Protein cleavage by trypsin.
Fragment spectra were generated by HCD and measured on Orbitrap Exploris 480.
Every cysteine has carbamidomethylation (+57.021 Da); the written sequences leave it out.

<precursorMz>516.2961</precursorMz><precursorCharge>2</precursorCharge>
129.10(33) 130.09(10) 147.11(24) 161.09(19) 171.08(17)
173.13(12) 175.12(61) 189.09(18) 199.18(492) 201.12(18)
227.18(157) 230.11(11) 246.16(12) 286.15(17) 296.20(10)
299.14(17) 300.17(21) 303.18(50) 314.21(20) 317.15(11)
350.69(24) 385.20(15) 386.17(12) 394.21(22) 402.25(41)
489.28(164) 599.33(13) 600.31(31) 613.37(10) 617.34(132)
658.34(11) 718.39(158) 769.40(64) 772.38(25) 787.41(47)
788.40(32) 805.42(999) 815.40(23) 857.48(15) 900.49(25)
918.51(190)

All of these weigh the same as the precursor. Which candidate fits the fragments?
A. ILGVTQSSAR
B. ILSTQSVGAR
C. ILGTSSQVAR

It is B, ILSTQSVGAR.

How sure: very high, 99%
Assigned peaks: 805.42: y8, 199.18: a2, 918.51: y9, 489.28: y5, 718.39: y7, 227.18: b2, 617.34: y6, 175.12: y1, 303.18: y3, 787.41: y8-H2O, 402.25: y4, 788.40: y8-NH3, 600.31: y6-NH3, 900.49: y9-H2O, 350.69: y7-H2O++, 394.21: y8-H2O++, 300.17: y6-H2O++, 314.21: b3, 161.09: int ST-CO, 189.09: int ST, 201.12: int LS, 299.14: int STQ-H2O, 286.15: y3-NH3, 171.08: int ST-H2O, 857.48: b9, 599.33: y6-H2O, 246.16: y2, 173.13: int LS-CO, 230.11: int TQ, 317.15: int STQ, 296.20: b3-H2O